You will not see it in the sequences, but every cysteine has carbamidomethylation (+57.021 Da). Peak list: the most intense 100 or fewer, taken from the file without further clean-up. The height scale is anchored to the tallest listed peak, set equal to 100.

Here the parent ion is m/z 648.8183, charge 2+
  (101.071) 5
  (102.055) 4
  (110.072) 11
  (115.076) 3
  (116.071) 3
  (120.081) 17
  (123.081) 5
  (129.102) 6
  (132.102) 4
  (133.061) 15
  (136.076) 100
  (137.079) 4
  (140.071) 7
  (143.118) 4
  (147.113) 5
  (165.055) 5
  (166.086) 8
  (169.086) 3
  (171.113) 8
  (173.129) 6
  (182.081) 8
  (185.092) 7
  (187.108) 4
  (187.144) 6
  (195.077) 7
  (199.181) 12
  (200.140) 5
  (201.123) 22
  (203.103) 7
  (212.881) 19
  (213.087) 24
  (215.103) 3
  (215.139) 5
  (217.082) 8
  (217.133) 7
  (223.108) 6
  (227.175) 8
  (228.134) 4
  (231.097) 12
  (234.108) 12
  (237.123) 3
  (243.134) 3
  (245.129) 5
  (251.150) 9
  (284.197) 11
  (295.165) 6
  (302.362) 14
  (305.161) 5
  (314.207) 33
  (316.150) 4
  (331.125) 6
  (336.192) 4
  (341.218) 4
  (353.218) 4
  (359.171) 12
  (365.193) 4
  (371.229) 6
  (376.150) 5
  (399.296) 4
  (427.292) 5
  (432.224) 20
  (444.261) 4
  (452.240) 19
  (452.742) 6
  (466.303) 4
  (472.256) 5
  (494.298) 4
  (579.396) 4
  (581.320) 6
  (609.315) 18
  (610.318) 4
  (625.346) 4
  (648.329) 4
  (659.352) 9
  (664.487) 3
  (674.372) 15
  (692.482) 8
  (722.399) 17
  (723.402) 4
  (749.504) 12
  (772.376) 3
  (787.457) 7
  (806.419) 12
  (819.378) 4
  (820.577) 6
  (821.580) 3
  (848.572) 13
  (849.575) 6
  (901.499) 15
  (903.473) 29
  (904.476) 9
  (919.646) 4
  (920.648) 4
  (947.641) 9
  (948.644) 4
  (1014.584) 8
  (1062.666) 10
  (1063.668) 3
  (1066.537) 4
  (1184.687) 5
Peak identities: y1 at 182.081, y2 at 295.165, y3 at 432.224, y5 at 659.352, y6 at 806.419, y7 at 903.473, y7²⁺ at 452.240, y8 at 1066.537, b2 at 231.097, b2-H2O at 213.087, b3-H2O at 376.150, a1 at 102.055, a2 at 203.103, int PFN at 359.171, int NIH at 365.193, int PFNI at 472.256, int PFNIH at 609.315, int PFNIHL at 722.399, imm H at 110.072, imm F at 120.081, imm Y at 136.076, imm Y M+1 at 137.079, y7²⁺ M+1 at 452.742, int PFNIH M+1 at 610.318, int PFNIHL M+1 at 723.402, y7 M+1 at 904.476
Proposed sequence: ETYPFNIHLY (secure, 99%)
Matched intensity: 42%
Cleavages seen: 7 of 9
Peptide ends: one end was not made by the enzyme

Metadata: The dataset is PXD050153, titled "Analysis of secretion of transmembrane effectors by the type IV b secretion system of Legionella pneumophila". Origin (species): Legionella pneumophila. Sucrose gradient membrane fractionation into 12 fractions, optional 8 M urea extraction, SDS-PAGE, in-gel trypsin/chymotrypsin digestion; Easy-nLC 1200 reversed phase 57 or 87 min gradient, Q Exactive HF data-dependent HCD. The sample was digested using trypsin. These are HCD spectra.